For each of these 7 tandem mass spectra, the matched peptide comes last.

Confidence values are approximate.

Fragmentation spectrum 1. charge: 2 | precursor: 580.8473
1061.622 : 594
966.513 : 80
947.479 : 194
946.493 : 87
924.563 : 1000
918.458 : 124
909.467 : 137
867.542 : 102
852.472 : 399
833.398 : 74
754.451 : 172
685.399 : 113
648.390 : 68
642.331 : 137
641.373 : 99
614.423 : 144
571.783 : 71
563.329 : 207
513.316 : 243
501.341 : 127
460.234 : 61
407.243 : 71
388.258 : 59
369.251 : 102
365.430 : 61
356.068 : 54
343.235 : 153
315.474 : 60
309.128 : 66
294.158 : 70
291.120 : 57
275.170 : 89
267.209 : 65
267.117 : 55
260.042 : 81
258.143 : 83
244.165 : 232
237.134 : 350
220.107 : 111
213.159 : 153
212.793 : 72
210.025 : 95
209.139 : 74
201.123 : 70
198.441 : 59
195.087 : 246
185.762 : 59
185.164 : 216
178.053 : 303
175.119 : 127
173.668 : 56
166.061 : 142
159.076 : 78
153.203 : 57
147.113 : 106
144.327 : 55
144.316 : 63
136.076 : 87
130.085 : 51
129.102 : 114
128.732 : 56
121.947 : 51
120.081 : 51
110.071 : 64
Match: VHGLLQPLQR, 0.99
Theoretical neutral mass: 1159.6826 Da | Share of listed intensity explained: 35% | Protein: Mixed lineage kinase domain-like protein (Mlkl, Q9D2Y4)
Peak assignments: 175.119: y1; 513.316: y4; 641.373: y5; 754.451: y6; 867.542: y7; 924.563: y8; 1061.622: y9; 237.134: b2; 294.158: b3; 407.243: b4; 648.390: b6; 209.139: a2; 110.071: H immonium

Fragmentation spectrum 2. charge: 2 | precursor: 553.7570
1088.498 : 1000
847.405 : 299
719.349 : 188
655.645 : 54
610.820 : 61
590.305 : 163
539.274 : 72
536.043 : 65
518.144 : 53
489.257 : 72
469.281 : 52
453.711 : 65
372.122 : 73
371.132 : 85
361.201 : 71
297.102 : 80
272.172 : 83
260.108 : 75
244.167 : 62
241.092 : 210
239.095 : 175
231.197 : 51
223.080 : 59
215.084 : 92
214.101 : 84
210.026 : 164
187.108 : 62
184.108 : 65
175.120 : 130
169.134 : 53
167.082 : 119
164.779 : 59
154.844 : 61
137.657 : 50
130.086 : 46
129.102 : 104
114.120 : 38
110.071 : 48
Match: QMQETQWR, 0.99
Theoretical neutral mass: 1105.4975 Da | Share of listed intensity explained: 23% | Protein: Torsin-3A (Tor3a, Q9ER38)
Peak assignments: 175.120: y1; 361.201: y2; 489.257: y3; 590.305: y4; 719.349: y5; 847.405: y6; 260.108: b2

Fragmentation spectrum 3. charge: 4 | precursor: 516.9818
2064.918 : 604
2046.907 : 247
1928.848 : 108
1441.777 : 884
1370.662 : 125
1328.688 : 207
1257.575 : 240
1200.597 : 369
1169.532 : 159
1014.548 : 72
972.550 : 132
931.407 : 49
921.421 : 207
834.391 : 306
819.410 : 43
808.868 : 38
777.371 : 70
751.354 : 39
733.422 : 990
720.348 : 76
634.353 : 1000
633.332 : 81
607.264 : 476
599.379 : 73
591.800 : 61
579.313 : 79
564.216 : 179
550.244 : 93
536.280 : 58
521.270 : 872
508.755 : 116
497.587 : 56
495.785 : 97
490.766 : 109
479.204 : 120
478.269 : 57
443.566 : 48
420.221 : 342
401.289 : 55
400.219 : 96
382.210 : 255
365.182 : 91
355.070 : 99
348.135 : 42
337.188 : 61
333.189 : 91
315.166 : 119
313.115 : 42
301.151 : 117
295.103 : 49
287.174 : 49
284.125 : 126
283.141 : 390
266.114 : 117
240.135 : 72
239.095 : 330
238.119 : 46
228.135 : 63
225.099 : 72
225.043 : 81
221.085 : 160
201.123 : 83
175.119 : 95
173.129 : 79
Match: HSSHDMLSHSWEGNRER, 0.90
Theoretical neutral mass: 2063.8980 Da | Share of listed intensity explained: 12% | Protein: Tight junction protein 2 (Tjp2, Q9Z0U1)
Peak assignments: 175.119: y1; 1257.575: y10; 1370.662: y11; 751.354: y12++; 808.868: y13++; 225.099: b2; 564.216: b5; 348.135: b6++; 2064.918: prec

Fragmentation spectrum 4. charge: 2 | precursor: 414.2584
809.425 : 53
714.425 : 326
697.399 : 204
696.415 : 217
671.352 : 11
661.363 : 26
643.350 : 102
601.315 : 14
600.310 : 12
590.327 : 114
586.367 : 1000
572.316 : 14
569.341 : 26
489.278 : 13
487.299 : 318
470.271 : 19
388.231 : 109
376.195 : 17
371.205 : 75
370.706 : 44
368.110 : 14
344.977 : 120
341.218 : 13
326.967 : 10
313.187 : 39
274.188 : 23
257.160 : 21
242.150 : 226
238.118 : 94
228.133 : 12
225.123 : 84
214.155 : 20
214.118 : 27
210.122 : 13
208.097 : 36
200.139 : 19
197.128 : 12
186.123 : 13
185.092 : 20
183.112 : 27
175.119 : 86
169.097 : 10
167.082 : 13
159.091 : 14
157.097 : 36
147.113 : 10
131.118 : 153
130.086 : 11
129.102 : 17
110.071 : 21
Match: IQVVNVR, 0.99
Theoretical neutral mass: 826.5025 Da | Share of listed intensity explained: 68% | Protein: Desmoglein-4 (Dsg4, Q7TMD7)
Peak assignments: 175.119: y1; 274.188: y2; 388.231: y3; 487.299: y4; 586.367: y5; 714.425: y6; 242.150: b2; 341.218: b3; 257.160: y2-NH3; 371.205: y3-NH3; 470.271: y4-NH3; 569.341: y5-NH3; 697.399: y6-NH3; 225.123: b2-NH3; 214.155: a2; 186.123: int VN-CO; 200.139: int QV-CO; 214.118: int VN; 228.133: int QV; 313.187: int VVN

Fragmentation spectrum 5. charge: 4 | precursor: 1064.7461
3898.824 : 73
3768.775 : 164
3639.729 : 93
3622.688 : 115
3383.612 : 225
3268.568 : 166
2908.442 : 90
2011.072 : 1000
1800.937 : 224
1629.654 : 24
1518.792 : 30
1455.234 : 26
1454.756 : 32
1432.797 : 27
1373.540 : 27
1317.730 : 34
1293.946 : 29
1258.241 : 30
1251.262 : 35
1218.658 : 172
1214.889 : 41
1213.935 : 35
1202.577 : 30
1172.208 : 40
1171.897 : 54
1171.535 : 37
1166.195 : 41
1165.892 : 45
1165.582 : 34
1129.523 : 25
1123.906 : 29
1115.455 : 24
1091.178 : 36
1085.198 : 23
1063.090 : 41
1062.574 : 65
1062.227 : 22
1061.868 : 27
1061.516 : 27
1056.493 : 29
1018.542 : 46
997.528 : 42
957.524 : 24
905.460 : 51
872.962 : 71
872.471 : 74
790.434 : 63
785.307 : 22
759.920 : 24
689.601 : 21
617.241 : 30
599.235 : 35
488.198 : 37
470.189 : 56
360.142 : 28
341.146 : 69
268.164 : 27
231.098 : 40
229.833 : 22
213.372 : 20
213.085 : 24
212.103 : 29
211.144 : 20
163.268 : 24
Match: GATEEEQQDSGSEPRGDEDDIPLGPQSNVSLLDQHQHLK, 0.90
Theoretical neutral mass: 4254.9537 Da | Share of listed intensity explained: 73% | Protein: Probable ATP-dependent RNA helicase DDX41 (Ddx41, Q91VN6)
Peak assignments: 790.434: y6; 905.460: y7; 1018.542: y8; 1218.658: y10; 1317.730: y11; 1518.792: y13; 872.471: y15++; 1800.937: y16; 957.524: y17++; 2011.072: y18; 1062.574: y19++; 2908.442: y26; 3268.568: y30; 3383.612: y31; 3639.729: y33; 3768.775: y34; 488.198: b5; 617.241: b6; 997.528: y18-NH3++; 3622.688: y33-NH3; 212.103: b3-H2O; 341.146: b4-H2O; 470.189: b5-H2O; 599.235: b6-H2O; 211.144: int IP; 213.085: int TE-H2O; 231.098: int TE; 268.164: int PLG; 360.142: int TEE

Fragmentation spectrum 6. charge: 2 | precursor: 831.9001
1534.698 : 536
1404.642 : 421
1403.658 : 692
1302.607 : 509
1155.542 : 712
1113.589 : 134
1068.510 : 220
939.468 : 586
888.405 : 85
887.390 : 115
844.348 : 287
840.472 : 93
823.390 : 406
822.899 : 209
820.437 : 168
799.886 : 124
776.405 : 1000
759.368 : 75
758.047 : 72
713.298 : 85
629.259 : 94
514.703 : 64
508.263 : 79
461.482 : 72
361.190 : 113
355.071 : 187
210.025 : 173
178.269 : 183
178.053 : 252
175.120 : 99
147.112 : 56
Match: KMTFSEYPYNNLR, 0.99
Theoretical neutral mass: 1661.7872 Da | Share of listed intensity explained: 67% | Protein: Cyclin-dependent kinase 11B (Cdk11b, P24788)
Peak assignments: 175.120: y1; 776.405: y6; 939.468: y7; 1068.510: y8; 1155.542: y9; 1302.607: y10; 1403.658: y11; 1534.698: y12; 361.190: b3; 508.263: b4; 887.390: b7; 822.899: prec-H2O++; 823.390: prec-NH3++

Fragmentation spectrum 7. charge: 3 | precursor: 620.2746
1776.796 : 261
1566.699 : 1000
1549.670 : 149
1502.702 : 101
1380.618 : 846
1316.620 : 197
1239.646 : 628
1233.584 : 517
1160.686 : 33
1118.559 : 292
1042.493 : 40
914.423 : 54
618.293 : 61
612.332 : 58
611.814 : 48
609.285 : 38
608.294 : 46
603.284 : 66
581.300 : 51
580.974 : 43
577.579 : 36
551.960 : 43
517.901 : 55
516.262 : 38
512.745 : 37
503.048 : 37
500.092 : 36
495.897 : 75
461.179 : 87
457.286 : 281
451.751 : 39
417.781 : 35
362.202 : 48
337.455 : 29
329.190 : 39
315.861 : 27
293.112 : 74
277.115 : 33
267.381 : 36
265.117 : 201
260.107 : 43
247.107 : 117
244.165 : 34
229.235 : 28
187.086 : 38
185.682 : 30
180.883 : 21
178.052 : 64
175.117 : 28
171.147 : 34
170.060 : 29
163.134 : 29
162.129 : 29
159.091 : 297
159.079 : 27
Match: EYWM[Oxidation]DSEGEMKPGRK, 0.99
Theoretical neutral mass: 1857.8026 Da | Share of listed intensity explained: 62% | Protein: Activated RNA polymerase II transcriptional coactivator p15 (Sub1, P11031)
Peak assignments: 457.286: y4; 451.751: y8++; 516.262: y9++; 1118.559: y10; 1233.584: y11; 1380.618: y12; 1566.699: y13; 293.112: b2; 608.294: y11-H2O++; 1316.620: y12-CH4SO; 1502.702: y13-CH4SO; 1549.670: y13-NH3; 461.179: b3-H2O; 265.117: a2; 159.091: W immonium

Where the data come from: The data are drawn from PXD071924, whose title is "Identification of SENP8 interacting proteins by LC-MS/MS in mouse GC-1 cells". Sample: Mus musculus. The study asks which proteins interact with the deneddylase SENP8 in the mouse spermatogonial cell line GC-1. Flag-tagged SENP8 was overexpressed and pulled down with anti-Flag beads, and the pull-down was compared with a negative control pull-down by label-free LC-MS/MS. The protease used was trypsin. Instrument | Orbitrap Fusion Lumos. Processing: isotope clusters collapsed and converted to charge 1; other peaks left as measured.